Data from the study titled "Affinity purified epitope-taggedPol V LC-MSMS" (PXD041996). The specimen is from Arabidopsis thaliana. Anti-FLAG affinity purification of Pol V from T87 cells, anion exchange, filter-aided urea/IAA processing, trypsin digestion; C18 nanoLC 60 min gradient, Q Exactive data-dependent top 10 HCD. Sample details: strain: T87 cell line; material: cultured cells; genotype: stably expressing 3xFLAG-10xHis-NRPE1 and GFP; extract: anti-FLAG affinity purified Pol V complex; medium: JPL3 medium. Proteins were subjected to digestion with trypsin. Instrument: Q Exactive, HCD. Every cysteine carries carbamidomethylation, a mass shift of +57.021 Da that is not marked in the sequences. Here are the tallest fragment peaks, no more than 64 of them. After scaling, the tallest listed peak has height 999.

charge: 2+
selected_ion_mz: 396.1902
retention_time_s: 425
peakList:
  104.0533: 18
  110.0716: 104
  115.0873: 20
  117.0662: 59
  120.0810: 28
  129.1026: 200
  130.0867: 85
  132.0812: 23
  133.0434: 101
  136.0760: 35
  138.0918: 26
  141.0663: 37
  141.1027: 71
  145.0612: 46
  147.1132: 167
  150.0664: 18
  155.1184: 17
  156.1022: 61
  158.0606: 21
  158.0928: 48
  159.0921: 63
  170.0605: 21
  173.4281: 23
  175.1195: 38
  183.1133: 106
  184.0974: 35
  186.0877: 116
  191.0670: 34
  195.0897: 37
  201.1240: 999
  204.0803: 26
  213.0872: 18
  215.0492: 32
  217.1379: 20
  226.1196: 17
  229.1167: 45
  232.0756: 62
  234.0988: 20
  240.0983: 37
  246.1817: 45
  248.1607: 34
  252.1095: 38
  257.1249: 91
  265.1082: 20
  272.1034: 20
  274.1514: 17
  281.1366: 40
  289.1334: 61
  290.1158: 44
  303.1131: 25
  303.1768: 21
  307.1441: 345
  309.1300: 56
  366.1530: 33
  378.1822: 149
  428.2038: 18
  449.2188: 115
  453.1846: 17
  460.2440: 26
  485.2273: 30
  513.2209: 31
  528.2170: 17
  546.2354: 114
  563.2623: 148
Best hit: DLNAACK (99%)
Mods: only the fixed ones
Molecular formula: C31H54N10O12S
Calculated monoisotopic mass: 790.3643 Da
Mass error: +1.9 ppm
Share of listed intensity explained: 65%
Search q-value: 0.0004
Observed mass: 790.366 Da
Marked peaks:
- 201.1240: a2
- 307.1441: y2
- 129.1026: y1-H2O
- 147.1132: y1
- 378.1822: y3
- 563.2623: y5
- 186.0877: int NA
- 449.2188: y4
- 546.2354: y5-NH3
- 133.0434: immonium C(cam)
- 257.1249: int NAA
- 130.0867: y1-NH3
- 232.0756: int AC
- 289.1334: y2-H2O
- 158.0928: int NA-CO
- 229.1167: b2
- 290.1158: y2-NH3
- 204.0803: int AC-CO
- 303.1131: int AAC